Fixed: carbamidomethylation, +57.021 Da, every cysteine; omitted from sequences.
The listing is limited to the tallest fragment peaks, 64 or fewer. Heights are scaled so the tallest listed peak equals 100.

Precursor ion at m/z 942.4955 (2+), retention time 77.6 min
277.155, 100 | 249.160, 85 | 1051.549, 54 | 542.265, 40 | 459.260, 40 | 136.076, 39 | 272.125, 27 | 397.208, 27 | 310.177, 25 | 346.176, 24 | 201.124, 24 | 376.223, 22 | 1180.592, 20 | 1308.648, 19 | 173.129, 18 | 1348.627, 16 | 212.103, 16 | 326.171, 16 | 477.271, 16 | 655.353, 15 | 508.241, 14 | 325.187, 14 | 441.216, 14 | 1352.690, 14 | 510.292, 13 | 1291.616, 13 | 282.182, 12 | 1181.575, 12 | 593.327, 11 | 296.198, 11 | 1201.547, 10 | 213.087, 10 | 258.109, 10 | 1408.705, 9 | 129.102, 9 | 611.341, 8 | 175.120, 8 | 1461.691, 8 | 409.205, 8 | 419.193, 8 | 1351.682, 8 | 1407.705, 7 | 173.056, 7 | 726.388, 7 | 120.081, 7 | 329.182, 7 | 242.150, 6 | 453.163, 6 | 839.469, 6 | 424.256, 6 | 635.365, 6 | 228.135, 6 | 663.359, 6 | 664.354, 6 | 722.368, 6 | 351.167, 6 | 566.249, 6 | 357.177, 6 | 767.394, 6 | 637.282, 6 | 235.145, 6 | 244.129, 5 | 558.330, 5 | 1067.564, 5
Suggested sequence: LYVTVQEPDLAITMYK [high, 99%]
Mods: none | Molecular formula: C87H138N18O26S | Calculated mass: 1882.9750 Da | Mass error: +0.7 ppm | Protein match: Intraflagellar transport protein 172 homolog (IFT172, Q9UG01) | Residues the ladder does not order: L1-Y2, P8-D9, Y15-K16
Ions assigned:
129.102,y1-H2O
136.076,Imm-Y
173.129,VT-CO internal
201.124,VT internal
213.087,PD internal
228.135,VQ internal
249.160,a2
258.109,QE internal
277.155,b2
310.177,y2
326.171,PDL internal
329.182,TVQ internal
357.177,VQE internal
376.223,b3
397.208,PDLA internal
441.216,y3
459.260,b4-H2O
477.271,b4
510.292,PDLAI internal
542.265,y4
558.330,b5-H2O
611.341,PDLAIT internal
655.353,y5
726.388,y6
839.469,y7
1051.549,y9
1180.592,y10
1291.616,y11-NH3
1308.648,y11

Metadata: Sampled organism(s): Homo sapiens. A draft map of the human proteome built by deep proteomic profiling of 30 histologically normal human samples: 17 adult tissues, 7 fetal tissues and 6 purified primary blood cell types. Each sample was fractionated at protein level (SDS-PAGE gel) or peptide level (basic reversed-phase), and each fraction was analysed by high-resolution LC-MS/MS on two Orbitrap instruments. Recorded for this sample: clinical group: histologically normal; time: adult; material: testis; extract: basic reversed-phase peptide fractionation; method: basic reversed-phase fractionation, LTQ Orbitrap Elite; fraction: 19. enzyme=trypsin. Fragmentation by HCD.